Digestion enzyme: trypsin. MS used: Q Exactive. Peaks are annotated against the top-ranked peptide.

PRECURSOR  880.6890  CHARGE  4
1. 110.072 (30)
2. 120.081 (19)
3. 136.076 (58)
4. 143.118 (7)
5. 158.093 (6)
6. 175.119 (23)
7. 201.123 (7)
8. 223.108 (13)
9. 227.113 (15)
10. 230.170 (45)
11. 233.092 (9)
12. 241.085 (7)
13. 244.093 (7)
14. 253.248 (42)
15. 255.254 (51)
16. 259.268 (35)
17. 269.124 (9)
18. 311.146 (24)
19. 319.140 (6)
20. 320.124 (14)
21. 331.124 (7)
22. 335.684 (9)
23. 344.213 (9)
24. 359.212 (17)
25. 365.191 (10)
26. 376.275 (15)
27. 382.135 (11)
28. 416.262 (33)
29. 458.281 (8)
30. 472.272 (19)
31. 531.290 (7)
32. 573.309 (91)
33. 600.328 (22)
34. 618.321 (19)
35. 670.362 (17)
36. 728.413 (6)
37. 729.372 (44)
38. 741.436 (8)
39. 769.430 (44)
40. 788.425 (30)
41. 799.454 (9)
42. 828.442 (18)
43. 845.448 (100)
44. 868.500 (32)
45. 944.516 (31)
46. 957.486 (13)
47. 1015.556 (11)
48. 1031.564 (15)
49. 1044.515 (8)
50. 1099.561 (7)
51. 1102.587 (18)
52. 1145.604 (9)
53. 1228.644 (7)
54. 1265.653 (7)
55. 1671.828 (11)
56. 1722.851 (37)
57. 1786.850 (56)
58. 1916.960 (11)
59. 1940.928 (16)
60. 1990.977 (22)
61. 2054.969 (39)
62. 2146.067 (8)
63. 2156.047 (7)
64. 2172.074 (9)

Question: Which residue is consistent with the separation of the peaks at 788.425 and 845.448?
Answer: The residue matching the gap of 57.023 is glycine (G), residue mass 57.021.

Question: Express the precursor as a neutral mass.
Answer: 3518.727 Da [(m/z − 1.00728) × 4].

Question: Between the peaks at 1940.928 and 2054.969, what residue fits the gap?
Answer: Subtraction gives 114.041, which matches the residue mass of asparagine (N) (114.043).

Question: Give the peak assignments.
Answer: y1 175.119 | y3 416.262 | y4 531.290 | y5 618.321 | y7 788.425 | y8 845.448 | y9 944.516 | y10 1015.556 | y11 1102.587 | y12 1265.653 | b1 359.212 | b2 458.281 | b3 573.309 | b4 670.362 | b5 769.430 | b6 868.500 | b7 1031.564 | b8 1145.604 | b12 1671.828 | b13 1786.850 | b15 1940.928 | b16 2054.969 | y1-NH3 158.093 | b9-CH4SO 1228.644 | b13-CH4SO 1722.851 | b16-CH4SO 1990.977 | a5 741.436 | internal IS 201.123 | internal DQ 244.093 | internal PGN 269.124 | internal SDQ 331.124 | internal HED 382.135 | H immonium 110.072 | Y immonium 136.076 | whole tag 230.170

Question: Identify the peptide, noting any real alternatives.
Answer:
1) [TMT6plex]-EVDPVVYNM[Oxidation]LHEDPGNISYSAVGGLSDQIR (confidence 99%)

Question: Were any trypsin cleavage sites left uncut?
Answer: None.

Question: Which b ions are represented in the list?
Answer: b1, b2, b3, b4, b5, b6, b7, b8, b12, b13, b15 and b16.